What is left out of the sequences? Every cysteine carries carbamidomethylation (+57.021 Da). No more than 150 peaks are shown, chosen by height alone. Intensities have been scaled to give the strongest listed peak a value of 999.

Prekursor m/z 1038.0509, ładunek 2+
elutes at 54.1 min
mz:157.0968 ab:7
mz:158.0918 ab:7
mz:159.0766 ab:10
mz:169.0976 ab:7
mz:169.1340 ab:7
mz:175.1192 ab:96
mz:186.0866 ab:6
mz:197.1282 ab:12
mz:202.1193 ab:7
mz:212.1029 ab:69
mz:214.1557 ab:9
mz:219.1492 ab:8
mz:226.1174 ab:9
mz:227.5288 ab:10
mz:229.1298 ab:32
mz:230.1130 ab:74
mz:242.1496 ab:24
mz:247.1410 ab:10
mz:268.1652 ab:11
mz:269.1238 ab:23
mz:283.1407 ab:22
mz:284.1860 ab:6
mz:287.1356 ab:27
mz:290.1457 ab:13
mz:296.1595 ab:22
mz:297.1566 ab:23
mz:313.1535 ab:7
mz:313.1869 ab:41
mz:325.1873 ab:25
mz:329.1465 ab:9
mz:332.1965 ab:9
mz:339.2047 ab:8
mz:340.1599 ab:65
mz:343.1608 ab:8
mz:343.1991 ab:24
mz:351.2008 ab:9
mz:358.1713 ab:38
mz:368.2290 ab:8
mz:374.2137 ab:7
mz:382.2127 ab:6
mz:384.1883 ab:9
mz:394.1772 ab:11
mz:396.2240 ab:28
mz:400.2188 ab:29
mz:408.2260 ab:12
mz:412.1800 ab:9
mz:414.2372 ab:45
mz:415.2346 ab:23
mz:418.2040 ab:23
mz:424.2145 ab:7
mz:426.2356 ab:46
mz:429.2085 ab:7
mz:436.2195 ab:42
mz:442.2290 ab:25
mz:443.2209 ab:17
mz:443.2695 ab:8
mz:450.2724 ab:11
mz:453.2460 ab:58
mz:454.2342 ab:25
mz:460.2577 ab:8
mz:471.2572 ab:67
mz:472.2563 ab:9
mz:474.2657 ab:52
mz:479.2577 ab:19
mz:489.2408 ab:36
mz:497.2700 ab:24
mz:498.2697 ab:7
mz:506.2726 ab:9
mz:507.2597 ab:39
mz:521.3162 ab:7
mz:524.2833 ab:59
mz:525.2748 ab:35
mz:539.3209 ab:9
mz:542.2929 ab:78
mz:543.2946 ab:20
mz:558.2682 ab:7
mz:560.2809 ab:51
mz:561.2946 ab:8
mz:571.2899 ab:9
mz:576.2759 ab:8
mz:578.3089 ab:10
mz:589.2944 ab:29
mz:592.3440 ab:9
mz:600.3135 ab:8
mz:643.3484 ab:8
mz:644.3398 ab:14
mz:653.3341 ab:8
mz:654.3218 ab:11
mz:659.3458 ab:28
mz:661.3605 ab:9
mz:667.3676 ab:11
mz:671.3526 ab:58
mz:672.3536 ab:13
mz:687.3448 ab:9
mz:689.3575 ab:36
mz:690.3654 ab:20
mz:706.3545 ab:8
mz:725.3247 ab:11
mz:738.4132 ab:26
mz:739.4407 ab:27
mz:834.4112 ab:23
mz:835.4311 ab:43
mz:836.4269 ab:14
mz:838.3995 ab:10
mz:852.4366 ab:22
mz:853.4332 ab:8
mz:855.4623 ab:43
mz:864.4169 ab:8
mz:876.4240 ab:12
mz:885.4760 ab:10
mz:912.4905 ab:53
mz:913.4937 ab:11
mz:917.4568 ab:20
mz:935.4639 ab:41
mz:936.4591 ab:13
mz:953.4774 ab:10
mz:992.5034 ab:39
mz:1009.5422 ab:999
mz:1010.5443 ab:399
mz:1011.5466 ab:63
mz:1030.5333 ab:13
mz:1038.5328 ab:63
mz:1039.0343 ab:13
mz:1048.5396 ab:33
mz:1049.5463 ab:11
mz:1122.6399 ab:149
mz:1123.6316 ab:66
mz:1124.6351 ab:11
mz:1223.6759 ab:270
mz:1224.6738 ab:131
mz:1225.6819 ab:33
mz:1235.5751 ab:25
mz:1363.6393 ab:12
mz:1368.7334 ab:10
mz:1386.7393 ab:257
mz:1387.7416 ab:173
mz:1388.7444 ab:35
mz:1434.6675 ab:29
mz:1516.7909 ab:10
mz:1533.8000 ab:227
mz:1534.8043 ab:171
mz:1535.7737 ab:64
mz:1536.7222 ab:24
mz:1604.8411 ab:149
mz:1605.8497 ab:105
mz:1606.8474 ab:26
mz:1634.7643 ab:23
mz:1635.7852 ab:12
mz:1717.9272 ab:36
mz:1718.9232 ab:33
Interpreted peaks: 158.0918 y1-NH3, 159.0766 internal GT, 169.1340 internal PV-CO, 175.1192 y1, 197.1282 internal PV, 202.1193 a3, 212.1029 b3-H2O, 214.1557 internal QL-CO, 230.1130 b3, 242.1496 internal QL, 268.1652 internal LPG, 269.1238 internal GTQ-H2O, 287.1356 internal GTQ, 290.1457 y2, 313.1869 internal QLA, 325.1873 internal TQL-H2O, 332.1965 internal LAF, 340.1599 b4-H2O, 343.1991 internal TQL, 351.2008 internal PGPV, 358.1713 b4, 400.2188 internal GTQL, 414.2372 internal TQLA, 418.2040 y3, 450.2724 internal PGPVV, 453.2460 b5-H2O, 454.2342 b5-NH3, 460.2577 internal QLAF, 471.2572 b5, 472.2563 b5 isotope, 489.2408 y4, 524.2833 b6-H2O, 542.2929 b6, 543.2946 b6 isotope, 560.2809 y5, 659.3458 y6, 671.3526 b7-H2O, 672.3536 b7-H2O isotope, 689.3575 b7, 690.3654 b7 isotope, 834.4112 b8-H2O, 855.4623 y8, 912.4905 y9, 913.4937 y9 isotope, 935.4639 b9-H2O, 936.4591 b9-H2O isotope, 953.4774 b9, 992.5034 y10-NH3, 1009.5422 y10, 1010.5443 y10 isotope, 1011.5466 y10 2nd isotope, 1048.5396 b10-H2O, 1049.5463 b10-H2O isotope, 1223.6759 y12, 1224.6738 y12 isotope, 1225.6819 y12 2nd isotope, 1368.7334 y13-H2O, 1386.7393 y13, 1387.7416 y13 isotope, 1388.7444 y13 2nd isotope, 1516.7909 y14-NH3, 1533.8000 y14, 1534.8043 y14 isotope, 1604.8411 y15, 1605.8497 y15 isotope, 1606.8474 y15 2nd isotope, 1717.9272 y16, 1718.9232 y16 isotope
Top hit: AGTQLAFYTLPGPVVAAQDR
How sure: 99%
Not ruled out: -
Mods: none | Monoisotopic mass: 2074.0847 Da | Neutral mass: 2074.087 Da

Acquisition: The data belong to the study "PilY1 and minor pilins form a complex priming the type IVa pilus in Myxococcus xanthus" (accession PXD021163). The biological material was derived from Myxococcus xanthus DK 1622. Protease: trypsin. Mass spectrometer: Q Exactive.